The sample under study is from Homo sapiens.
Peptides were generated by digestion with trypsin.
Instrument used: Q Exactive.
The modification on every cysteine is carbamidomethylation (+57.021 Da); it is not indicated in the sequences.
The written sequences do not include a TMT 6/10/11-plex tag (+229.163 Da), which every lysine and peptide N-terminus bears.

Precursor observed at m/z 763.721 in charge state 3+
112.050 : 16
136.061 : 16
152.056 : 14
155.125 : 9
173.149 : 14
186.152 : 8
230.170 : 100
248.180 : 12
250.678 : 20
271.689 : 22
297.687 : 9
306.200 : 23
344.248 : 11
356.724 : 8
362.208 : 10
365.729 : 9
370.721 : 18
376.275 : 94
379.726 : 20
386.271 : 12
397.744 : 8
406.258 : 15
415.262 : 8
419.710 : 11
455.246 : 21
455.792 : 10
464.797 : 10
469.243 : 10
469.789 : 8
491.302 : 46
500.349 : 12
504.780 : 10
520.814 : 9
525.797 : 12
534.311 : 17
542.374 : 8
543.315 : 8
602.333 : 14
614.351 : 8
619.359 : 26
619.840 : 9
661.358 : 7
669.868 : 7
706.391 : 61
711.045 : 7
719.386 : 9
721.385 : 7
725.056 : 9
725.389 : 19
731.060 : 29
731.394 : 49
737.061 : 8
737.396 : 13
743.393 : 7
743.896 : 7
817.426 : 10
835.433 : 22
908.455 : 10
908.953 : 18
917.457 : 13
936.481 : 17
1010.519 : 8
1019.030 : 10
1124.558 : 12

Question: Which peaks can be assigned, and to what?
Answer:
- 376.275: y1
- 491.302: y2
- 619.359: y3
- 706.391: y4
- 835.433: y5
- 936.481: y6
- 1124.558: y8
- 386.271: b1
- 542.374: b2
- 271.689: b2^2
- 419.710: b4^2
- 469.243: b5^2
- 602.333: y3-NH3
- 817.426: y5-H2O
- 306.200: b3-H3PO4^2
- 370.721: b4-H3PO4^2
- 469.789: b6-H3PO4^2
- 534.311: b7-H3PO4^2
- 743.393: b11-H3PO4^2
- 908.455: b14-H3PO4^2
- 731.060: prec-H3PO4^3
- 230.170: intact tag
- 731.394: prec-H3PO4^3 iso1
- 743.896: b11-H3PO4^2 iso1
- 908.953: b14-H3PO4^2 iso1

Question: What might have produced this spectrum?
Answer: RRS[Phospho]EVVESTTESQDK
Chance of being right: 99%

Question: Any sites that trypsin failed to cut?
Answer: 2; cleavage was missed after R1 and R2.

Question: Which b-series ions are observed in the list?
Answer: b1, b2, b4 and b5.